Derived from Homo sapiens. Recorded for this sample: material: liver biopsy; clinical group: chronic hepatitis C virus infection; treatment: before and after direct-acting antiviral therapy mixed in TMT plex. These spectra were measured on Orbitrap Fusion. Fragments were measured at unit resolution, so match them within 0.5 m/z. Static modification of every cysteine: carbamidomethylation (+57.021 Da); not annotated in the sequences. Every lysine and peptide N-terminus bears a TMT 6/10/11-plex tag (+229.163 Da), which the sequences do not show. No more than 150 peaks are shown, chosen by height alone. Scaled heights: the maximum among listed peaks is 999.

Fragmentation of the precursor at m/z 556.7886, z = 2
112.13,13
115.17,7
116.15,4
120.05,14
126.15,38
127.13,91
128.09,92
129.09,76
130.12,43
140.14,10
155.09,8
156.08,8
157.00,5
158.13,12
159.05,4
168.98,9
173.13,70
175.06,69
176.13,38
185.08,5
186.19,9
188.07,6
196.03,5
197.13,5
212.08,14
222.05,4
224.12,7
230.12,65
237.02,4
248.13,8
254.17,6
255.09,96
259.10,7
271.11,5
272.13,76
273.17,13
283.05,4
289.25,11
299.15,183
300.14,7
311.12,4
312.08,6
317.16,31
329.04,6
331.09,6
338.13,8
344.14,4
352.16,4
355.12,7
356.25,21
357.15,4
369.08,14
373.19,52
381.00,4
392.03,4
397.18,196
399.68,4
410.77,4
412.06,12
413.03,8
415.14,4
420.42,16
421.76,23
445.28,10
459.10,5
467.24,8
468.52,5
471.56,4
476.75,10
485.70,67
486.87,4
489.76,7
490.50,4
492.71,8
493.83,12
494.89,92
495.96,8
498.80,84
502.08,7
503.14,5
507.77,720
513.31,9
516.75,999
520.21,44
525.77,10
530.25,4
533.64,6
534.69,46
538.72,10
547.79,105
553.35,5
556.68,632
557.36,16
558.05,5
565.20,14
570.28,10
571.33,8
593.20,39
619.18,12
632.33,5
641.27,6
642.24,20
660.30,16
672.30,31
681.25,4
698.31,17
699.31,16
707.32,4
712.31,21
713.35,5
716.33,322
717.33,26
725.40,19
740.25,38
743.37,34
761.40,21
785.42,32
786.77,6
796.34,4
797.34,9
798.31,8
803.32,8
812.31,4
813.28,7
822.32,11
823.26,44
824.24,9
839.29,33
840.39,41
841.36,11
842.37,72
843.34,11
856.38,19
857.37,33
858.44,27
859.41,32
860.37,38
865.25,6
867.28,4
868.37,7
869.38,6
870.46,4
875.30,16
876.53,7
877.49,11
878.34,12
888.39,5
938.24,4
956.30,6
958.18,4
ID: S[+79.9663]PVFTPR (very high)
Mods: phosphorylation on S1; Chemical formula: C45[13C]4H79N11[15N]O15P; Backbone bonds with an ion: 5 of 6; Observed mass: 1111.563 Da
Fragment assignments:
y1 175.06
y2-17 255.09
y2 272.13
y3-17 356.25
y3-17 isotope 357.15
y3 373.19
b1 397.18
p-98^2+ 507.77
y4 520.21
p-18^2+ 547.79
b3 593.20
b4-98 642.24
a4 712.31
y6 716.33
y6 isotope 717.33
b4 740.25
b5-98 743.37
b5-18 823.26
b5-18 isotope 824.24
b6-98 840.39